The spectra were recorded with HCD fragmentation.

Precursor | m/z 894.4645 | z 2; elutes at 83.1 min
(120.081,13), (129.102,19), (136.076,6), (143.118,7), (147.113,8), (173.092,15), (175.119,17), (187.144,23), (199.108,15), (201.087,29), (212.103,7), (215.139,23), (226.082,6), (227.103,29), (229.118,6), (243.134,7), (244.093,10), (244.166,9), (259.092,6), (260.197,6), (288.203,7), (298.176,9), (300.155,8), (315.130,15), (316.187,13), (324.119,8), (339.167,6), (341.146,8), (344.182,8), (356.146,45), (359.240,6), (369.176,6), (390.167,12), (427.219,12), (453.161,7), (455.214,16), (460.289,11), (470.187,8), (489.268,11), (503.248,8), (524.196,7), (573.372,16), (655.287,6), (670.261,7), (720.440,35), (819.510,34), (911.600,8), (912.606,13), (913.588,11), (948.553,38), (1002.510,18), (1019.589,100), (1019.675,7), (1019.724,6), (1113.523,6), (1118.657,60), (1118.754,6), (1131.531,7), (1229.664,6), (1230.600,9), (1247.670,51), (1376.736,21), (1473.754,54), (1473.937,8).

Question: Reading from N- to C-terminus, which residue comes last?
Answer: Residue: arginine (R).

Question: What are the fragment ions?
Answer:
1019.589 → y9
1118.657 → y10
356.146 → internal-PEE
948.553 → y8
720.440 → y6
819.510 → y7
201.087 → b2
227.103 → internal-PE
187.144 → internal-LT-CO
215.139 → internal-LT
1376.736 → y12
175.119 → y1
573.372 → y5
455.214 → internal-PEEV
315.130 → b3
173.092 → a2
199.108 → internal-PE-CO
120.081 → F immonium
489.268 → internal-EVFL
460.289 → y4
244.093 → internal-Q[+0.9840]N
470.187 → internal-Q[+0.9840]NPE
300.155 → internal-EVA
341.146 → internal-Q[+0.9840]NP
288.203 → y2
212.103 → internal-NP
524.196 → b5-NH3
359.240 → y3
259.092 → internal-EE
229.118 → internal-EV

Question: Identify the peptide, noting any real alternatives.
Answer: AQ[+0.9840]NPEEVAEVFLTALR
Certainty: highly likely
Not ruled out: none found

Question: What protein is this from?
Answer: 17-beta-hydroxysteroid dehydrogenase type 1 (HSD17B1, P14061), residues 231 to 246.

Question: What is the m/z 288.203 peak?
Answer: You are looking at y2 at m/z 288.203, which corresponds to the last 2 residues (LR), charge 1+.